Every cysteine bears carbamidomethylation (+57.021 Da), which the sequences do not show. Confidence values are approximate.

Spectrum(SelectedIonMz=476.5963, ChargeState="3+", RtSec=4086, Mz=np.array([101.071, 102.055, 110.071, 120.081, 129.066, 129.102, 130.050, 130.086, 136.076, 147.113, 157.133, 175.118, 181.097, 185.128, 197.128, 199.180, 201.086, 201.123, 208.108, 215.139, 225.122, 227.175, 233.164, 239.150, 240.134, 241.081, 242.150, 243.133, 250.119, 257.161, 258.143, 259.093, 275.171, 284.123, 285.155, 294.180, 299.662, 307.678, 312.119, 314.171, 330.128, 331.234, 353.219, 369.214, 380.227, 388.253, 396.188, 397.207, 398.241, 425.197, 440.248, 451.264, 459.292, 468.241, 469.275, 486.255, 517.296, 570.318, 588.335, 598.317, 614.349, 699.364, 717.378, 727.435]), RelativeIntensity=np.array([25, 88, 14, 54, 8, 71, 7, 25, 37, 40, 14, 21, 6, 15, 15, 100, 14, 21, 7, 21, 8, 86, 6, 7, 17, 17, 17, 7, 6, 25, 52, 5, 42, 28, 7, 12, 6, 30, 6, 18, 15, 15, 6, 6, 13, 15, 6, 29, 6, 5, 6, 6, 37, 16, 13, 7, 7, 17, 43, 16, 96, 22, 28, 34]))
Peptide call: (ac)-NKLAELEEALQK [90%]
Mods: acetylation on the N-terminus
Chemical formula: C62H106N16O22
Error: +0.2 ppm
Cleavages seen: 10 of 11
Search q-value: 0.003
From protein: Keratin, type II cytoskeletal 5 (KRT5, P13647)
Protein's organism: Homo sapiens
Residues whose order the peaks leave open: N1-K2
Annotated peaks:
147.113,y1
275.171,y2
388.253,y3
459.292,y4
588.335,y5
717.378,y6
285.155,b2
398.241,b3
469.275,b4
598.317,b5
299.662,b5++
129.102,y1-H2O
130.086,y1-NH3
258.143,y2-NH3
570.318,y5-H2O
699.364,y6-H2O
380.227,b3-H2O
451.264,b4-H2O
129.066,a1
257.161,a2
312.119,internal-EEA-H2O
314.171,internal-LAE
330.128,internal-EEA
101.071,imm Q
102.055,imm E

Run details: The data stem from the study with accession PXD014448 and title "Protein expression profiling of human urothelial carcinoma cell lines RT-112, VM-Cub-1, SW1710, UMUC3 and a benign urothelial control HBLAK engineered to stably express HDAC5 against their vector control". The sample analysed here came from Homo sapiens. Recorded for this sample: strain: HBLAK; material: cultured cells; genotype: empty vector control; health: benign urothelial; medium: CnT-Prime epithelial culture medium. Cleavage enzyme: trypsin. Spectra were recorded on Q Exactive using HCD fragmentation.